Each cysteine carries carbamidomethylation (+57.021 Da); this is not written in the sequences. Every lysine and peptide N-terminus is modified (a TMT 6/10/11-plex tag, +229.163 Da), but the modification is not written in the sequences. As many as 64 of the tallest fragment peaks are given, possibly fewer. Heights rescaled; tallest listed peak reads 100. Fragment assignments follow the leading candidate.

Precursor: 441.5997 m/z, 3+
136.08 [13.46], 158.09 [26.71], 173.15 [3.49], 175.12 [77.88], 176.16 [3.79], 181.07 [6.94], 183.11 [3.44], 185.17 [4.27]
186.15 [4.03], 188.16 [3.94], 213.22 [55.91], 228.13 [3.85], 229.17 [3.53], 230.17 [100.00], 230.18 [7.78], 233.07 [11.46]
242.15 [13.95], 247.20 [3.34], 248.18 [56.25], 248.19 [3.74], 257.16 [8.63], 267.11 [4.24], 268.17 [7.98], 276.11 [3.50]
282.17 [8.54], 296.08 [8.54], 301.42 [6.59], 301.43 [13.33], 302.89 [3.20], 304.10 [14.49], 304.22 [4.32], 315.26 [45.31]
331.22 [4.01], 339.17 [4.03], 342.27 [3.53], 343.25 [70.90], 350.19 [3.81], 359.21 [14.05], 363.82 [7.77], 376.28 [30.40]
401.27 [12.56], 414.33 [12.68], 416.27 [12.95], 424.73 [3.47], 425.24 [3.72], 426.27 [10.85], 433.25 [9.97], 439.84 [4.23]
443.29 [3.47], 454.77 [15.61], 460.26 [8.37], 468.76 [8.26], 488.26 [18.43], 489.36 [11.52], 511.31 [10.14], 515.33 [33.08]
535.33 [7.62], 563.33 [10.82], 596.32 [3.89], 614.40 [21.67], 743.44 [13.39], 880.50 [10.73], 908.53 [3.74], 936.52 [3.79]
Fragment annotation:
158.09,y1-NH3
175.12,y1
228.13,internal VGA
230.17,tag ion
242.15,internal GAL
257.16,y2-NH3
282.17,b3-NH3^2
424.73,b6-NH3^2
425.24,b6-NH3^2 13C
426.27,b2-NH3
433.25,b6^2
443.29,b2
468.76,b7^2
515.33,y5
563.33,b3-NH3
614.40,y6
743.44,y7
880.50,y8
908.53,a7
936.52,b7
Match: GRHEVGALVR
Confidence in the match: very strong, 99%
Not ruled out: n/a
PTMs: only the fixed ones
Monoisotopic mass: 1321.7782 Da
Intensity explained: 40%
Bond coverage: 7 of 9
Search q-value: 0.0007
From protein: U3 small nucleolar ribonucleoprotein protein IMP4 (Imp4, Q8VHZ7)

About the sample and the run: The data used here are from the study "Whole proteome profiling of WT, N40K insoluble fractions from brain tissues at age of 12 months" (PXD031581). Sample from Mus musculus. Proteolytic enzyme: trypsin. Which instrument and fragmentation? Q Exactive HF and HCD.